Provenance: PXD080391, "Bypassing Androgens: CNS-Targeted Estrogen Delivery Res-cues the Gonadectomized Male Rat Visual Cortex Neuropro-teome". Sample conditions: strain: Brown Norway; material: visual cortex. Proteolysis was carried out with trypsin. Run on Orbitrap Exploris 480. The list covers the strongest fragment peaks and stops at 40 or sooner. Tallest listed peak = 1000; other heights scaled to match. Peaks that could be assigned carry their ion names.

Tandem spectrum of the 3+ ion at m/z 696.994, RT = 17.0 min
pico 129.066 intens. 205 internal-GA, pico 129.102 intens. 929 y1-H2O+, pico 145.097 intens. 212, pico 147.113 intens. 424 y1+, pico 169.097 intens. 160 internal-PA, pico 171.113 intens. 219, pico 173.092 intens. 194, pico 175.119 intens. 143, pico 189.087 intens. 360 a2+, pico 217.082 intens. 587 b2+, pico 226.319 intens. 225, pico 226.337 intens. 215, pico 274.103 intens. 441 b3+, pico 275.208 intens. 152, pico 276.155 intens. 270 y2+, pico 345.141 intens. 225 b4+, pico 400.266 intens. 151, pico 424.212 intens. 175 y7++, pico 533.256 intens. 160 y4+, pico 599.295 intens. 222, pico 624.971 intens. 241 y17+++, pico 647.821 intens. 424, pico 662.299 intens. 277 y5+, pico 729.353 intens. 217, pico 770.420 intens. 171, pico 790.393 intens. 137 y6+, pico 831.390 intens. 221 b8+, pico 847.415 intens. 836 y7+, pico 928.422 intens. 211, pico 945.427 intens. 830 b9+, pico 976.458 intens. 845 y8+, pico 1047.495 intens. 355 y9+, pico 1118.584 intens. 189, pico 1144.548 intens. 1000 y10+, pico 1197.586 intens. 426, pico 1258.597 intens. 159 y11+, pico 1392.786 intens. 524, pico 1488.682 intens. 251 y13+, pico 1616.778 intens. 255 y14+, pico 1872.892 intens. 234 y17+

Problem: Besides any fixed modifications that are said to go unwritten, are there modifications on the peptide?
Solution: No, none to report.

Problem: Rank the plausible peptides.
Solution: TDGAQKTENPAEGKEQEEK (secure, 99%)